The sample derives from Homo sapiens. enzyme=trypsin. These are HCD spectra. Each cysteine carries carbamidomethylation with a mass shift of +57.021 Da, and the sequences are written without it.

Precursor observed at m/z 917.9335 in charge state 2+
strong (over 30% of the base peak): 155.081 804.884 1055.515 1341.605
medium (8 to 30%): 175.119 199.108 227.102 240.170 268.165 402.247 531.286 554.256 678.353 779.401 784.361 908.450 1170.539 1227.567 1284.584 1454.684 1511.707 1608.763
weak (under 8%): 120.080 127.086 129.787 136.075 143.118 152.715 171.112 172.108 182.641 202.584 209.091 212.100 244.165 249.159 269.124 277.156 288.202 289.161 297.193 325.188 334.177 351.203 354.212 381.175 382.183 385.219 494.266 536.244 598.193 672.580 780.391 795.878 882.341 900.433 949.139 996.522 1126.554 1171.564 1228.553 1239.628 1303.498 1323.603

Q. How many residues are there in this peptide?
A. The peptide has 17 residues.

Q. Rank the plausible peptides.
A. PEPGLGGGDFETFENLR
Assignment confidence: almost certain, 99%
Runners-up: nothing close

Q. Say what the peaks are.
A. y1 at 175.119, y2 at 288.202, y3 at 402.247, y4 at 531.286, y5 at 678.353, y6 at 779.401, y7 at 908.450, y8 at 1055.515, y9 at 1170.539, y10 at 1227.567, y11 at 1284.584, y12 at 1341.605, y13 at 1454.684, y14 at 1511.707, y15 at 1608.763, y15²⁺ at 804.884, b2 at 227.102, b4 at 381.175, b5 at 494.266, y3-NH3 at 385.219, y12-H2O at 1323.603, y15-H2O²⁺ at 795.878, b2-H2O at 209.091, a2 at 199.108, int(PG-CO) at 127.086, int(GL-CO) at 143.118, int(PG) at 155.081, int(GL) at 171.112, int(PGL) at 268.165, int(PGLG) at 325.188, imm(F) at 120.080